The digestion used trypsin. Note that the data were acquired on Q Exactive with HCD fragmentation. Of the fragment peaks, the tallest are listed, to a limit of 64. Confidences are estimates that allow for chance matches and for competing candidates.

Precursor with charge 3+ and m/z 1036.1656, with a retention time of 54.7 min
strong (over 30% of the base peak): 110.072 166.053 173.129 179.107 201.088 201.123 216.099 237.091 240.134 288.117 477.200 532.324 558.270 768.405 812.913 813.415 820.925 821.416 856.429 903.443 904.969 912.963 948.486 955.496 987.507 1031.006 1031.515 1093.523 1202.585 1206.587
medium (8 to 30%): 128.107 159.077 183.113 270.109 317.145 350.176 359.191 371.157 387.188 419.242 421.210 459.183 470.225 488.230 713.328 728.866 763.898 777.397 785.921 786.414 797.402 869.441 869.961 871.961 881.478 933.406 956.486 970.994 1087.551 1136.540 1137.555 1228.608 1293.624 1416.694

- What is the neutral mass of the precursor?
  3105.475 Da, the result of (m/z minus 1.00728) times 3.

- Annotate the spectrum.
  y1 (166.053) | y2 (237.091) | y3 (350.176) | y4 (421.210) | y5 (558.270) | y7 (768.405) | y8 (881.478) | y14(2+) (797.402) | y16(2+) (903.443) | y18(2+) (987.507) | y19(2+) (1031.006) | y20(2+) (1087.551) | y22(2+) (1202.585) | b2 (201.123) | b4 (387.188) | b5 (488.230) | y18-CH4SO(2+) (955.496) | y21-NH3(2+) (1136.540) | b2-H2O (183.113) | b3-H2O (240.134) | b5-H2O (470.225) | a2 (173.129) | a4 (359.191) | int TG (159.077) | int TN (216.099) | int TGE-H2O (270.109) | int TGE (288.117) | int TNT (317.145) | int PLHA (419.242) | int PLHAL (532.324) | imm(H) (110.072) | y19(2+)+i (1031.515)

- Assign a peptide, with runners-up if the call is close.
    VTGETNTDDLSPAPDAWSRPDIPLHALAM(ox) - 0.99

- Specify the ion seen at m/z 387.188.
  The ion observed at m/z 387.188 is b4. It represents the first 4 residues (VTGE), charge 1+.

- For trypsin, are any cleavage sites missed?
  It has none.